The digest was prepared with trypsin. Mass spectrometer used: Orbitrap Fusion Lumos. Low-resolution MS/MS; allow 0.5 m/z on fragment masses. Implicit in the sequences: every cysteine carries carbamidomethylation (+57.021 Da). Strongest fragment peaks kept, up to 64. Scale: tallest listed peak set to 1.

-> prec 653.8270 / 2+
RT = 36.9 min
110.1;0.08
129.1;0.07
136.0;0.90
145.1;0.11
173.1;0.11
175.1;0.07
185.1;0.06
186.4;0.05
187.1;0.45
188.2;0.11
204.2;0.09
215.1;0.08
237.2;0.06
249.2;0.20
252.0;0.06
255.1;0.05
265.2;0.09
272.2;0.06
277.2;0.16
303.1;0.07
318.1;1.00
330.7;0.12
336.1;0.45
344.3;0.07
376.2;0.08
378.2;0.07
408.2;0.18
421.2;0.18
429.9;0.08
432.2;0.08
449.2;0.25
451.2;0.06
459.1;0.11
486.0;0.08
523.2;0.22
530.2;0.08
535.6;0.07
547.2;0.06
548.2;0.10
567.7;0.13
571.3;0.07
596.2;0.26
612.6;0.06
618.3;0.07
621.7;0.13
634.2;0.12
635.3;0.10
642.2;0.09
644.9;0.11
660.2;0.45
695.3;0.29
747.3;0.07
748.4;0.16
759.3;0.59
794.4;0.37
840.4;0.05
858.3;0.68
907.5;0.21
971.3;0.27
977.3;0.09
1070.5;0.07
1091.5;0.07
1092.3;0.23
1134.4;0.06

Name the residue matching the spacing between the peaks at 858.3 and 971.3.
It works out to 113.0, which fits leucine or isoleucine (L/I) (residue mass 113.1).

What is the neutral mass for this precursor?
The value is 1305.639 Da, the product of (m/z − 1.00728) and 2.

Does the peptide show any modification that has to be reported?
Yes. Mods: oxidation on M10.

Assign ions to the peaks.
110.1 is immonium H; 129.1 is y1-H2O; 136.0 is immonium Y; 145.1 is a2; 173.1 is b2; 187.1 is y2-NH3; 204.2 is y2; 318.1 is b3-H2O; 330.7 is y6 2+; 336.1 is b3; 408.2 is y4; 421.2 is a4; 429.9 is y8 2+; 432.2 is b4-NH3; 449.2 is b4; 523.2 is y5; 530.2 is b5-H2O; 548.2 is b5; 567.7 is y10 2+; 618.3 is y11 2+; 642.2 is y6-H2O; 644.9 is precursor-H2O 2+; 660.2 is y6; 759.3 is y7; 840.4 is y8-H2O; 858.3 is y8; 971.3 is y9; 1134.4 is y10

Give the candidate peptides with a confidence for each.
ATYIVVHDGM(ox)GK, very strong, 99%

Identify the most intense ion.
Assignment for m/z 318.1: b3-H2O, i.e. the first 3 residues (ATY), charge 1+ after loss of water.

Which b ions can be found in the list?
b2, b3, b4 and b5.

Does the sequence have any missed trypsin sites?
No site was missed.